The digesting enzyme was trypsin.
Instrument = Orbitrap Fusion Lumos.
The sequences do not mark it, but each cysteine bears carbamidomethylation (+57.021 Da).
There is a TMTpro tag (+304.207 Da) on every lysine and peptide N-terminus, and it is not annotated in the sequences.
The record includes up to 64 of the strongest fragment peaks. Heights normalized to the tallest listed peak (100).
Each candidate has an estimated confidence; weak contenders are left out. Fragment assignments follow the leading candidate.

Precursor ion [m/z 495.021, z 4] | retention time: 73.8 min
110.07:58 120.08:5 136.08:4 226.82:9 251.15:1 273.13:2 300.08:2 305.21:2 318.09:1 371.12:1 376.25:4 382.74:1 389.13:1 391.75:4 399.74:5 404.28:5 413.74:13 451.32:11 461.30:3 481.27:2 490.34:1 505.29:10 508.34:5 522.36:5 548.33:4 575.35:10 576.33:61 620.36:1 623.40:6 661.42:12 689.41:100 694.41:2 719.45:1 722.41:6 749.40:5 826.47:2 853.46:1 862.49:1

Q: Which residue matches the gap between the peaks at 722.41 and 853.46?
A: Delta = 131.05; match: methionine (M) (residue mass 131.04).

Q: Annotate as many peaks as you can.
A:
451.32 → y1 +K
522.36 → y2 +A
623.40 → y3 +T
505.29 → y7++
404.28 → b1 +V
461.30 → b2 +G
575.35 → b3 +N
722.41 → b4 +F
853.46 → b5 +M
694.41 → a4
120.08 → immonium F
305.21 → intact tag

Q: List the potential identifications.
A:
1) VGNFMDDSAITAK (confidence 99%)

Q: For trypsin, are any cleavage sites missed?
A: There are none.

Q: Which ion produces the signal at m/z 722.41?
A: What appears at m/z 722.41 is b4, namely the first 4 residues (VGNF), charge 1+.

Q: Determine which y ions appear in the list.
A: y1, y2, y3 and y7.